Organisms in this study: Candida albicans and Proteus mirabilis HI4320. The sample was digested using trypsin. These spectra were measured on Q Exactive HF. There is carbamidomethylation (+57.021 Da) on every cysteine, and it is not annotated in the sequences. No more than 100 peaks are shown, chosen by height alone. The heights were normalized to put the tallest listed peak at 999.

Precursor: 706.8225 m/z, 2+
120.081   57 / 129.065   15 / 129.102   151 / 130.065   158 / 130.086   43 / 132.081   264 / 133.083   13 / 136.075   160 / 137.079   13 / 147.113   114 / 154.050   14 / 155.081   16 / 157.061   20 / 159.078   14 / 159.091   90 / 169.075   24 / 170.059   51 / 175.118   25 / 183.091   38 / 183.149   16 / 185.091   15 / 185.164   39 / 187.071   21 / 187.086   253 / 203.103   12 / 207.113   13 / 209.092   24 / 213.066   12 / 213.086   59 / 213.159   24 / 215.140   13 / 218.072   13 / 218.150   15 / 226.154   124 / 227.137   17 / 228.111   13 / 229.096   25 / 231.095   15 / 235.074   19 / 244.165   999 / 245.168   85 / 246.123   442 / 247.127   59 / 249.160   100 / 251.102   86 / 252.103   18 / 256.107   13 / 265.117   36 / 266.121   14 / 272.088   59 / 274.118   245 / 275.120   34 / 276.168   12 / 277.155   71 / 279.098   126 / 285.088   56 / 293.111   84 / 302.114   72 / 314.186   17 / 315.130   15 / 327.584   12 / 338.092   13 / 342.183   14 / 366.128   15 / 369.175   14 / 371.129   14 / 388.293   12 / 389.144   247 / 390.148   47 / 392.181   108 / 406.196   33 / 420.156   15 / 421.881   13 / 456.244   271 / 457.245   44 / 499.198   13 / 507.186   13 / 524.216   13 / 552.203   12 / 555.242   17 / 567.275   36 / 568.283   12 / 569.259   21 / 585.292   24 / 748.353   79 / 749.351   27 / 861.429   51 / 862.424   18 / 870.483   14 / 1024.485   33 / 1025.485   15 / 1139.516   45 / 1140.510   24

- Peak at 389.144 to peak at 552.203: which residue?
  The separation is 163.059, consistent with tyrosine (Y) at residue mass 163.063.

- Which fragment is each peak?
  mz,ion
147.113,y1
244.165,y2
456.244,y4
585.292,y5
748.353,y6
861.429,y7
1024.485,y8
1139.516,y9
274.118,b2
389.144,b3
552.203,b4
129.102,y1-18
130.086,y1-17
226.154,y2-18
227.137,y2-17
567.275,y5-18
256.107,b2-18
371.129,b3-18
246.123,a2
524.216,a4
185.091,internal PD-28
213.086,internal PD
249.160,internal YL-28
251.102,internal DY-28
265.117,internal YE-28
277.155,internal YL
279.098,internal DY
293.111,internal YE
302.114,internal WD
392.181,internal DYL
406.196,internal LYE
555.242,internal DYLY
569.259,internal YLYE
136.075,immonium Y
159.091,immonium W
137.079,immonium Y+i
245.168,y2+i
247.127,a2+i
252.103,internal DY-28+i
266.121,internal YE-28+i
275.120,b2+i
390.148,b3+i
457.245,y4+i
568.283,y5-18+i
749.351,y6+i
1025.485,y8+i
1140.510,y9+i

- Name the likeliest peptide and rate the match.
  SWDYLYEPDPK
Assignment confidence: 0.99
Other possibilities: none close